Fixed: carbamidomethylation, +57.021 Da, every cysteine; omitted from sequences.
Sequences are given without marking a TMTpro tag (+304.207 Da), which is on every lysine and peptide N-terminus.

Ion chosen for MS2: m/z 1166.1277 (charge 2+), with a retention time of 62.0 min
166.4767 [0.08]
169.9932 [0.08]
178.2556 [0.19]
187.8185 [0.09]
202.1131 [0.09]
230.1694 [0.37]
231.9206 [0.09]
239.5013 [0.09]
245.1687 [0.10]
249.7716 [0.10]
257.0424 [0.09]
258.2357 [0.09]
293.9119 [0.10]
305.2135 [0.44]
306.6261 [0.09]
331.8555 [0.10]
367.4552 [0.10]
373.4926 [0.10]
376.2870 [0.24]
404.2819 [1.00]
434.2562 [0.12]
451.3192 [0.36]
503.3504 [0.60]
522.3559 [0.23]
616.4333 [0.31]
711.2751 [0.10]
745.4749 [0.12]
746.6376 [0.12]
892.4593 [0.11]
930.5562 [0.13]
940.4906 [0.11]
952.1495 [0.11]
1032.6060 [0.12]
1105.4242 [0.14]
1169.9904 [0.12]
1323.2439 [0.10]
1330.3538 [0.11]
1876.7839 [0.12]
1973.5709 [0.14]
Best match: VVIEGQTVDFQCEAK
Posterior probability: 99%
Molecular formula: C90[13C]14H169N21[15N]4O32S; Calculated monoisotopic mass: 2330.2437 Da; Explained intensity: 50%; Backbone bonds with an ion: 7 of 14; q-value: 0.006; Protein's organism: Homo sapiens; Order not fixed by the main ion series: G5-Q6, T7-E13
Identified fragments:
* 305.21 = intact tag
* 376.29 = a1+
* 404.28 = b1+
* 451.32 = y1+
* 503.35 = b2+
* 522.36 = y2+
* 616.43 = b3+
* 745.47 = b4+
* 930.56 = b6+

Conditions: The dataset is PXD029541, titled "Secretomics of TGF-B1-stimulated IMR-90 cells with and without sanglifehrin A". The sample material stems from Homo sapiens. Experimental condition: strain: IMR-90; material: lung fibroblast culture supernatant (secretome); method: TMT multiplexed, Orbitrap Fusion Lumos; extract: tryptic peptides. Peptides were generated by digestion with trypsin.